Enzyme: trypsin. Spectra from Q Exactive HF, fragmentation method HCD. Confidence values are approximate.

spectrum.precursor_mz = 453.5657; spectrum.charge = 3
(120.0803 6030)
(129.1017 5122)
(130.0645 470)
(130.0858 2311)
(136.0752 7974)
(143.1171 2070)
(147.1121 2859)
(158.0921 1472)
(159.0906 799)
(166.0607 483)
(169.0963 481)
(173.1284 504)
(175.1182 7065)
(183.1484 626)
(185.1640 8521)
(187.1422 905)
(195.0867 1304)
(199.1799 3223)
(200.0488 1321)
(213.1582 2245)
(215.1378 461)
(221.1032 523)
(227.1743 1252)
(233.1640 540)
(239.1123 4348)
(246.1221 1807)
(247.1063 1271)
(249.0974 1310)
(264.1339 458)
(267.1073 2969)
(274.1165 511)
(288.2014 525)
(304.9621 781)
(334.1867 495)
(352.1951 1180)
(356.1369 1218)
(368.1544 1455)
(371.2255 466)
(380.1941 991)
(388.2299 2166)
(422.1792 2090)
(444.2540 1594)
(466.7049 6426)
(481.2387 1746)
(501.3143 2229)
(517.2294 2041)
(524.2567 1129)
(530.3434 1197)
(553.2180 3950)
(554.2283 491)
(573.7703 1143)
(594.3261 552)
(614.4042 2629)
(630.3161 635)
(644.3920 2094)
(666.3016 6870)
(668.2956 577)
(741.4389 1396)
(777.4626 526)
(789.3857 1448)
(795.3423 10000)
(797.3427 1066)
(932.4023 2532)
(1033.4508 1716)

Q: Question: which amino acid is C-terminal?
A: Arginine, written R.

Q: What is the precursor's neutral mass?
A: It comes to 1357.675 Da, via (m/z − 1.00728) × 3.

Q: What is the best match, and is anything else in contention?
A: VLLTHEIMC[Carbamidomethyl]SR
Confidence in the match: 99%

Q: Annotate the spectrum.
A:
- 795.3423: y6
- 185.1640: a2
- 175.1182: y1
- 666.3016: y5
- 466.7049: y7^2
- 239.1123: internal TH
- 553.2180: y4
- 199.1799: internal LL-CO
- 267.1073: internal HE
- 932.4023: y7
- 213.1582: b2
- 422.1792: y3
- 517.2294: y8^2
- 481.2387: internal LTHE
- 1033.4508: y8
- 158.0921: y1-NH3
- 368.1544: internal THE
- 249.0974: internal HE-H2O
- 227.1743: internal LL
- 352.1951: internal LTH
- 573.7703: y9^2
- 187.1422: internal LT-CO
- 630.3161: y10^2
- 221.1032: internal TH-H2O
- 334.1867: internal LTH-H2O
- 215.1378: internal LT

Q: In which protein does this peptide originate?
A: Transcription factor COE3 (Ebf3, O08791), residues 153 to 163 (shared; other genes: 3).